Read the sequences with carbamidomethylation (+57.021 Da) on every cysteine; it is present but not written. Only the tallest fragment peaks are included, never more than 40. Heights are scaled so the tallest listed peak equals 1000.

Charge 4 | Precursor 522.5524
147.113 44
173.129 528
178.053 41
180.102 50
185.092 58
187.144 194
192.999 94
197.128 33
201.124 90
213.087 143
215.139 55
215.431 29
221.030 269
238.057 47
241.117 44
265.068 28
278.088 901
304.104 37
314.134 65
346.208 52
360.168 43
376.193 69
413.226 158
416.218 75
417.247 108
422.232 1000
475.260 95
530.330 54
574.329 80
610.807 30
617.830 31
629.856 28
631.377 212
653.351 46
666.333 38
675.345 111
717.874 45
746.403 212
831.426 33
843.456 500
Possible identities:
- LM[Oxidation]KEVLVDKVDKVVVSNR 60%
- anything else 40%
Measured neutral mass: 2086.180 Da
What each peak is: b2-CH4SO (197.128), y3 (376.193), y4 (475.260), y5 (574.329), y11++ (629.856)

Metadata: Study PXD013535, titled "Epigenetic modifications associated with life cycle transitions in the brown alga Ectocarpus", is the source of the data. Sampled organism(s): Ectocarpus siliculosus. Conditions of this sample: strain: Ec32; material: histones from isolated nuclei; extract: acid-extracted histones, SDS-PAGE gel band, protease digest. Digestion was done with trypsin. The instrument in this experiment was Q Exactive HF-X; ions were fragmented by HCD.